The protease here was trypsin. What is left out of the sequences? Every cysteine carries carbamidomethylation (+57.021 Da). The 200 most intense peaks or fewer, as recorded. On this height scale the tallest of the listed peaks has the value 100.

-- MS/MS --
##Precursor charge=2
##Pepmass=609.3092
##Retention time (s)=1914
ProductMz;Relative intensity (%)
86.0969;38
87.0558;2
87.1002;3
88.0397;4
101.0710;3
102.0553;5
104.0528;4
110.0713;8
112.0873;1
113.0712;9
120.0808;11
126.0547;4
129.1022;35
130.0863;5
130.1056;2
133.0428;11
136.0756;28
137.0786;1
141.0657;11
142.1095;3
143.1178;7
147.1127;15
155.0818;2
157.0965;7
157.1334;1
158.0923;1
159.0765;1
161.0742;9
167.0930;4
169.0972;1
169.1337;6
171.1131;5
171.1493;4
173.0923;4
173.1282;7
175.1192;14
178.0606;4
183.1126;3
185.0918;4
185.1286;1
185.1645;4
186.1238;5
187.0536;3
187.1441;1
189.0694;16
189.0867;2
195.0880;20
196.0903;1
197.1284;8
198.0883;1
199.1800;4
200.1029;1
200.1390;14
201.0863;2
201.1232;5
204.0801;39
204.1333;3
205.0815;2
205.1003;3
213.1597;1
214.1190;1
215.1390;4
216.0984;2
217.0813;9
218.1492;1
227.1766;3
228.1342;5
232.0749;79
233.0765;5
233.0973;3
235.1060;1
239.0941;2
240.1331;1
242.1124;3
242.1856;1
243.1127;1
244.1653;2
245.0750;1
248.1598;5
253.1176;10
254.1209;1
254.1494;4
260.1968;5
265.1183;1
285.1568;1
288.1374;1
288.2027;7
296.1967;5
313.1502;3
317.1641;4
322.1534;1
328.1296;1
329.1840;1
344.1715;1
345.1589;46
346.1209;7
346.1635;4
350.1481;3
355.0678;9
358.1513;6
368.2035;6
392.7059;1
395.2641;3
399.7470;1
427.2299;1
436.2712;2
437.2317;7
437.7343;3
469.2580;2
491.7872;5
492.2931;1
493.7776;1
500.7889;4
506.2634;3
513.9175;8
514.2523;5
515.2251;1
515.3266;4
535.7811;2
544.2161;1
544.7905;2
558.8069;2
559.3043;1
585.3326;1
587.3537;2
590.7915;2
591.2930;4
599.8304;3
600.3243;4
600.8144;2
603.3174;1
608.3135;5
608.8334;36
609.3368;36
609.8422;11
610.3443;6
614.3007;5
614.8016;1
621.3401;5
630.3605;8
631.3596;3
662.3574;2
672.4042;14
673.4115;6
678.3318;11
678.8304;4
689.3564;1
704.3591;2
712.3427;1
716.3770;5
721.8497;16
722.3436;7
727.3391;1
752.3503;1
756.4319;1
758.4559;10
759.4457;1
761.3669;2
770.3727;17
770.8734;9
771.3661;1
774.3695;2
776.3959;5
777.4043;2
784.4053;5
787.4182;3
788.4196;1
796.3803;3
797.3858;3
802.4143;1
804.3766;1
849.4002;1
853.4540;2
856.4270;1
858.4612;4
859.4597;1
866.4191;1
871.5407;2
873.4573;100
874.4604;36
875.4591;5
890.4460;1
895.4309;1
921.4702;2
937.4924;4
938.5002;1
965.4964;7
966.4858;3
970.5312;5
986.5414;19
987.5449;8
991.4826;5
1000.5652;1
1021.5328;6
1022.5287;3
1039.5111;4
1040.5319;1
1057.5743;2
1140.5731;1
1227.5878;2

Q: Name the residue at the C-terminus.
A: A, alanine.

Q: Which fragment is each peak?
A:
y2	253.1176
y5	506.2634
y6	662.3574
y8	873.4573
y8++	437.2317
y9	986.5414
y9++	493.7776
y10	1057.5743
b2	232.0749
b3	345.1589
b9	965.4964
y2-H2O	235.1060
y8-NH3	856.4270
b8-NH3	849.4002
a1	133.0428
a2	204.0801
a3	317.1641
GV-CO internal	129.1022
PG internal	155.0818
GV internal	157.0965
AL-CO internal	157.1334
AL internal	185.1286
PGV internal	254.1494
PNR internal	368.2035
L/I immonium	86.0969
N immonium	87.0558
R-NH3 immonium	112.0873
Y immonium	136.0756
L/I immonium iso1	87.1002
GV-CO internal iso1	130.1056
Y immonium iso1	137.0786
a2 iso1	205.0815
b2 iso1	233.0765
y2 iso1	254.1209
b3 iso1	346.1635
y8++ iso1	437.7343
y8 iso1	874.4604
y8 iso2	875.4591
y9 iso1	987.5449

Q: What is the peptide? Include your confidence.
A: CALPNRPGVYA, 90%

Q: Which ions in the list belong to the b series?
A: b2, b3 and b9.

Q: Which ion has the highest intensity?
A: The ion y8 gives the peak at m/z 873.4573; it corresponds to the last 8 residues (PNRPGVYA), charge 1+.